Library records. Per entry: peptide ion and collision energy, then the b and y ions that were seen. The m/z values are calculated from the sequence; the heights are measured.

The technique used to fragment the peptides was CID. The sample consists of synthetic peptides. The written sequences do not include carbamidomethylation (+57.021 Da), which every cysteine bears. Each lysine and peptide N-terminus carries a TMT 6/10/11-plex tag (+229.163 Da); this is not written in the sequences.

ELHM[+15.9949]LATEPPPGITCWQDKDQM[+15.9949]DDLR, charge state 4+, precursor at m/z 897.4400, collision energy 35
288.203, 0.02 <y2>
305.182, 0.03 <b3++>
359.213, 0.03 <b1>
378.699, 0.13 <b4++>
403.230, 0.01 <y3>
435.241, 0.11 <b5++>
470.760, 0.16 <b6++>
472.297, 0.05 <b2>
521.284, 0.03 <b7++>
585.805, 0.23 <b8++>
609.356, 0.05 <b3>
633.321, 0.02 <y8++>
634.331, 0.06 <b9++>
682.858, 0.01 <b10++>
741.684, 0.02 <y16+++>
754.864, 0.01 <y10++>
756.391, 0.02 <b4>
774.035, 0.06 <y17+++>
793.351, 0.02 <y6>
806.386, 1.00 <y18+++>
847.904, 0.02 <y11++>
849.400, 0.01 <y19+++>
866.961, 0.01 <b14++>
869.475, 0.04 <b5>
883.083, 0.02 <y20+++>
940.512, 0.02 <b6>
978.443, 0.02 <y13++>
1041.560, 0.02 <b7>
1062.177, 0.01 <b23+++>
1100.519, 0.03 <b24+++>
1112.022, 0.07 <y16++>
1160.549, 0.16 <y17++>
1161.558, 0.05 <b18++>
1170.603, 0.18 <b8>
1209.075, 0.87 <y18++>
1265.636, 0.03 <y8>
1267.655, 0.02 <b9>
1273.596, 0.06 <y19++>
1324.120, 0.18 <y20++>
1359.639, 0.02 <y21++>
1416.181, 0.01 <y22++>

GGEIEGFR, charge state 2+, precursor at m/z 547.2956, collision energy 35
175.119, 0.12 <y1>
287.192, 0.03 <b1>
322.187, 0.02 <y2>
344.213, 0.09 <b2>
379.209, 0.88 <y3>
473.256, 0.44 <b3>
508.251, 0.05 <y4>
586.340, 0.24 <b4>
621.336, 0.32 <y5>
715.382, 1.00 <b5>
750.378, 0.01 <y6>
772.404, 0.36 <b6>
807.400, 0.05 <y7>
919.472, 0.25 <b7>

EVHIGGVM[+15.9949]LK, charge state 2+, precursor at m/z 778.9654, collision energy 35
359.213, 0.39 <b1>
376.276, 0.28 <y1>
458.281, 0.49 <b2>
481.799, 0.01 <y7++>
489.360, 0.16 <y2>
534.789, 0.02 <b8++>
550.328, 0.08 <y8++>
591.331, 0.02 <b9++>
595.340, 0.81 <b3>
599.863, 0.08 <y9++>
636.395, 0.16 <y3>
708.424, 1.00 <b4>
735.464, 0.07 <y4>
792.485, 0.11 <y5>
822.467, 0.10 <b6>
849.507, 0.92 <y6>
921.536, 0.25 <b7>
962.591, 0.34 <y7>
1068.571, 0.08 <b8>
1099.650, 0.38 <y8>
1181.655, 0.13 <b9>
1198.718, 0.16 <y9>

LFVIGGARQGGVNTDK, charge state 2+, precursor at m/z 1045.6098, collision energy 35
343.254, 0.09 <b1>
376.276, 0.51 <y1>
490.323, 0.15 <b2>
491.303, 0.04 <y2>
586.361, 0.04 <b9++>
589.391, 0.21 <b3>
592.350, 0.04 <y3>
666.365, 0.02 <y11++>
694.876, 0.04 <y12++>
702.475, 0.11 <b4>
706.393, 0.08 <y4>
749.938, 0.04 <b13++>
751.418, 0.04 <y13++>
759.497, 0.06 <b5>
800.952, 0.09 <y14++>
816.518, 0.11 <b6>
857.976, 0.57 <b15++>
862.483, 0.04 <y6>
874.486, 0.09 <y15++>
887.555, 0.09 <b7>
919.505, 0.11 <y7>
1171.715, 0.06 <b9>
1203.664, 0.04 <y9>
1228.736, 0.06 <b10>
1274.701, 0.02 <y10>
1285.758, 0.02 <b11>
1331.723, 0.06 <y11>
1384.826, 0.04 <b12>
1388.744, 0.25 <y12>
1498.869, 0.04 <b13>
1501.828, 0.13 <y13>
1599.917, 0.04 <b14>
1600.897, 0.11 <y14>
1714.944, 1.00 <b15>
1747.965, 0.13 <y15>

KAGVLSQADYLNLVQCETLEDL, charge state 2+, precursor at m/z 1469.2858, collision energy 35
587.428, 0.11 <b1>
658.465, 0.09 <b2>
715.487, 0.07 <b3>
802.974, 0.10 <b11++>
814.555, 0.18 <b4>
859.996, 0.43 <b12++>
879.376, 0.03 <y7>
916.538, 0.42 <b13++>
927.639, 0.22 <b5>
966.072, 0.32 <b14++>
1007.435, 0.06 <y8>
1014.671, 0.08 <b6>
1030.101, 0.29 <b15++>
1106.503, 0.02 <y9>
1110.117, 0.10 <b16++>
1142.730, 0.21 <b7>
1174.638, 0.35 <b17++>
1213.767, 0.21 <b8>
1219.588, 0.01 <y10>
1225.162, 0.29 <b18++>
1281.704, 0.16 <b19++>
1328.794, 1.00 <b9>
1333.630, 0.03 <y11>
1346.225, 0.50 <b20++>
1403.739, 0.92 <b21++>
1446.714, 0.01 <y12>
1491.857, 0.23 <b10>
1604.941, 0.44 <b11>
1609.778, 0.03 <y13>
1718.984, 0.29 <b12>
1832.068, 0.40 <b13>
1931.137, 0.66 <b14>

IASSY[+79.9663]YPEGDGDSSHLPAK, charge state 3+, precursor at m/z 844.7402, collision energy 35
343.254, 0.05 <b1>
376.276, 0.22 <y1>
397.758, 0.04 <y5++>
414.291, 0.05 <b2>
441.274, 0.01 <y6++>
447.313, 0.04 <y2>
484.790, 0.04 <y7++>
501.323, 0.03 <b3>
542.303, 0.03 <y8++>
544.366, 1.00 <y3>
570.814, 0.16 <y9++>
588.355, 0.03 <b4>
628.328, 0.04 <y10++>
656.838, 0.14 <y11++>
657.450, 0.33 <y4>
721.360, 0.03 <y12++>
769.886, 0.16 <y13++>
794.509, 0.11 <y5>
831.385, 0.05 <b5>
851.418, 0.02 <y14++>
881.541, 0.03 <y6>
938.385, 0.33 <b15++>
968.573, 0.04 <y7>
972.933, 0.07 <y15++>
994.448, 0.50 <b6>
1016.449, 0.03 <y16++>
1043.454, 0.03 <b17++>
1059.965, 0.05 <y17++>
1078.972, 0.03 <b18++>
1083.600, 0.02 <y8>
1095.483, 0.06 <y18++>
1140.621, 0.05 <y9>
1220.544, 0.13 <b8>
1277.565, 0.02 <b9>
1312.669, 0.03 <y11>
1392.592, 0.12 <b10>
1564.641, 0.04 <b12>

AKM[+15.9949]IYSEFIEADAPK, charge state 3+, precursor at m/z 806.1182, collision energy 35
376.276, 0.16 <y1>
459.796, 0.01 <b4++>
473.328, 0.76 <y2>
541.328, 0.04 <b5++>
544.366, 0.45 <y3>
584.844, 0.01 <b6++>
649.365, 0.22 <b7++>
658.465, 0.03 <b2>
659.393, 0.33 <y4>
722.899, 0.31 <b8++>
730.430, 0.25 <y5>
779.441, 0.57 <b9++>
843.962, 0.43 <b10++>
859.472, 0.30 <y6>
879.945, 0.33 <y13++>
918.585, 0.01 <b4>
936.995, 1.00 <b12++>
972.556, 0.64 <y7>
1021.039, 0.03 <b14++>
1081.648, 0.01 <b5>
1119.625, 0.04 <y8>

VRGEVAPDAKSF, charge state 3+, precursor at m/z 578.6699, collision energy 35
243.174, 0.03 <b2++>
253.118, 0.03 <y2>
271.684, 0.02 <b3++>
329.239, 0.02 <b1>
336.206, 0.29 <b4++>
385.740, 0.16 <b5++>
421.258, 0.44 <b6++>
447.250, 0.28 <y6++>
469.785, 0.11 <b7++>
482.769, 0.04 <y7++>
485.340, 0.17 <b2>
527.298, 1.00 <b8++>
532.303, 0.02 <y8++>
542.361, 0.05 <b3>
562.817, 0.10 <b9++>
610.376, 0.12 <y3>
671.404, 0.06 <b4>
681.413, 0.72 <y4>
703.385, 0.03 <y11++>
741.446, 0.18 <b10++>
770.472, 0.11 <b5>
784.962, 0.02 <b11++>
796.440, 0.13 <y5>
841.509, 0.29 <b6>
893.493, 0.35 <y6>
964.530, 0.05 <y7>
1053.589, 0.06 <b8>
1063.599, 0.04 <y8>
1124.626, 0.01 <b9>

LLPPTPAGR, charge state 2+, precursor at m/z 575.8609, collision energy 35
175.119, 0.01 <y1>
343.254, 0.40 <b1>
348.195, 0.01 <y7++>
400.230, 0.03 <y4>
456.338, 0.78 <b2>
598.331, 0.05 <y6>
695.383, 1.00 <y7>
751.492, 0.11 <b5>
808.468, 0.26 <y8>
919.581, 0.02 <b7>
976.603, 0.03 <b8>